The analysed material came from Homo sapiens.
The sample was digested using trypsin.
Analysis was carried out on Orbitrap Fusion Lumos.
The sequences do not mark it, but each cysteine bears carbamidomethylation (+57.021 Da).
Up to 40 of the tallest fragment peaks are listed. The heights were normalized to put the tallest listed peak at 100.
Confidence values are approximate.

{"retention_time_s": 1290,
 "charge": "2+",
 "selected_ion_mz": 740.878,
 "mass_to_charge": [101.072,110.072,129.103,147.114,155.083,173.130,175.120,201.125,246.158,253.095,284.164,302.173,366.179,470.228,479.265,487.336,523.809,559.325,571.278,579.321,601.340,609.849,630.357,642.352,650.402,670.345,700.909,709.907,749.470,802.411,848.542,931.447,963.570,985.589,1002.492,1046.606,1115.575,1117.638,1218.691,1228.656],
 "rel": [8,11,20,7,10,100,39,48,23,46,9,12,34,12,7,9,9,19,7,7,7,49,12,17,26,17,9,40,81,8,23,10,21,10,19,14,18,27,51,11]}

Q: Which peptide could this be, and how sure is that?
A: DHLLAEGDGVLDAR
Probability: 90%

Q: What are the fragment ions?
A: 175.12 (y1), 246.16 (y2), 630.36 (y6), 802.41 (y8), 931.45 (y9), 1002.49 (y10), 1115.58 (y11), 1228.66 (y12), 253.10 (b2), 366.18 (b3), 479.27 (b4), 110.07 (imm. H)